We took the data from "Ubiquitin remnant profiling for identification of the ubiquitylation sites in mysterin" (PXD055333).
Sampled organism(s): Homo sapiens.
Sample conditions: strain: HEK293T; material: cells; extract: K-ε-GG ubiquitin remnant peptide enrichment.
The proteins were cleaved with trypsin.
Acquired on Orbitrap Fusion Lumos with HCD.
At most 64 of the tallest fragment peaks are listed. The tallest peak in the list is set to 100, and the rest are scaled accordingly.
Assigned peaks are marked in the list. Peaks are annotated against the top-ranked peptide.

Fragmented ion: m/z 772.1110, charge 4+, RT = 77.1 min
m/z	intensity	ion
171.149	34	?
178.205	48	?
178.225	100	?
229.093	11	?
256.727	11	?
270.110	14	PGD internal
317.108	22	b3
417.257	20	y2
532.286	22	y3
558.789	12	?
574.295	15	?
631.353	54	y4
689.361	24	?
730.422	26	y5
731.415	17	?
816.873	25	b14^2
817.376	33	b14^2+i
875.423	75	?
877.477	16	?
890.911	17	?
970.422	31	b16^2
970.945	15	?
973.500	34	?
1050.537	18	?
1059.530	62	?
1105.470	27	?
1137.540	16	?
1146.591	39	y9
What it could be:
1) SNDLFPVHHLDNNEFC[+57.0215]PGDFVVDK[+114.0429]R - high
Modified residues: carbamidomethylation on C16 and a diglycine remnant of ubiquitin on K24 | Calculated monoisotopic mass: 3084.4148 Da | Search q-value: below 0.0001 | From protein: (E3-independent) E2 ubiquitin-conjugating enzyme (UBE2O, Q9C0C9) | Position in protein: 570-594 | Neutral mass: 3084.415 Da | Order not shown by the fragments: S1-D3, L4-E14, F15-C16, P17-F20, K24-R25